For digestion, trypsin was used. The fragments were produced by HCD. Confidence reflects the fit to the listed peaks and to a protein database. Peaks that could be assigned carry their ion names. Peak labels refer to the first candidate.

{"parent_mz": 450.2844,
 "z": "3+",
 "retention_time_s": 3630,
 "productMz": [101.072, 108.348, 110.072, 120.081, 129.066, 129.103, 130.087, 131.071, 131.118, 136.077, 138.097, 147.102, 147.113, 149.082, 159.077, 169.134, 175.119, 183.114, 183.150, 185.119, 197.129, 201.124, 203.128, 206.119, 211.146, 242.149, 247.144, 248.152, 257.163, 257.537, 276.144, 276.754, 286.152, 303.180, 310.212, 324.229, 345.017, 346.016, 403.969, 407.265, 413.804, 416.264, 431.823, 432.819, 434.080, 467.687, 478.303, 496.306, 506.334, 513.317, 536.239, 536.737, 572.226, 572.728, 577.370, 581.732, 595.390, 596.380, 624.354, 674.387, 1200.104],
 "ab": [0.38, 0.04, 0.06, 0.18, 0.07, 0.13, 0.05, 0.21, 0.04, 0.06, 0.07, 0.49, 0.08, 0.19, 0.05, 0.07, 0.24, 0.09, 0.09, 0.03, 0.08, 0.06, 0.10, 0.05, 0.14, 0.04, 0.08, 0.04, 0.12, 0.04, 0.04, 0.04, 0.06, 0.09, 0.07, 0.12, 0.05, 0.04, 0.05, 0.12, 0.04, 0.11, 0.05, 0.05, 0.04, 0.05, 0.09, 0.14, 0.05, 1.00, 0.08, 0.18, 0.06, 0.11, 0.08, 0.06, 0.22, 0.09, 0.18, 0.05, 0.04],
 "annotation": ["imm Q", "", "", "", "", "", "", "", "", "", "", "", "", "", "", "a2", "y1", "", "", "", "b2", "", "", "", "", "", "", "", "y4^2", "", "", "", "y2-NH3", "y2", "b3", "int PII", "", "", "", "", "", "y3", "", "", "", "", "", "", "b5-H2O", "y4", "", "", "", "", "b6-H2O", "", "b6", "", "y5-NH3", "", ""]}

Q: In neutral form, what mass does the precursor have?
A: Computed: 1347.831 Da. Method: (m/z − 1.00728) × 3.

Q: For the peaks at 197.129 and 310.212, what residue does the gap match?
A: The observed gap, 113.083, agrees with the residue mass of leucine or isoleucine (L/I), 113.084.

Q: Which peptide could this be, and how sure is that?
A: VPIITALQPLQR
Match probability: 0.99

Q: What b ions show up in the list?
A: b2, b3 and b6.

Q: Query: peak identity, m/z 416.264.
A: Assignment for m/z 416.264: y3, i.e. the last 3 residues (LQR), charge 1+.